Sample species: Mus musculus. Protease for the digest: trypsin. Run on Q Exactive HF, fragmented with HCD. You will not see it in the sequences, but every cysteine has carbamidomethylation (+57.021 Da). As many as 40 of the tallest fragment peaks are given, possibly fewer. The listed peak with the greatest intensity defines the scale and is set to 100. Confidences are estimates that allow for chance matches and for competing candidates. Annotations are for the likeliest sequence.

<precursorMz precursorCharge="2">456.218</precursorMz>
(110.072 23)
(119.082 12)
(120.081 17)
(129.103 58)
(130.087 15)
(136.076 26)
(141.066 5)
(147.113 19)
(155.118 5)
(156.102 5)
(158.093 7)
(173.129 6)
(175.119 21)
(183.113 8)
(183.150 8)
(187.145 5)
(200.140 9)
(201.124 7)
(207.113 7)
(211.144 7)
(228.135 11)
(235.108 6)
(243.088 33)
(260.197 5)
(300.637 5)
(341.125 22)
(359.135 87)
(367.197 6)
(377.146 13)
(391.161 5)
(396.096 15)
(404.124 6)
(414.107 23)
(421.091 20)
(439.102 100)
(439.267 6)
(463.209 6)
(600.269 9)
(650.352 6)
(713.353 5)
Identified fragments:
| m/z | ion |
|---|---|
| 147.113 | y1 |
| 260.197 | y2 |
| 650.352 | y5 |
| 129.103 | y1-H2O |
| 130.087 | y1-NH3 |
| 120.081 | immonium F |
Likeliest peptide: TCENFIK
Reliability: 90%
PTMs: only the fixed ones
Elemental formula: C39H62N10O13S
Backbone bonds with an ion: 3 of 6
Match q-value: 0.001
From protein: RING-type E3 ubiquitin-protein ligase PPIL2 (Ppil2, Q9D787)
Residues: 303-309
Protein's organism: Mus musculus
Order taken from the database: T1-C2, E3-F5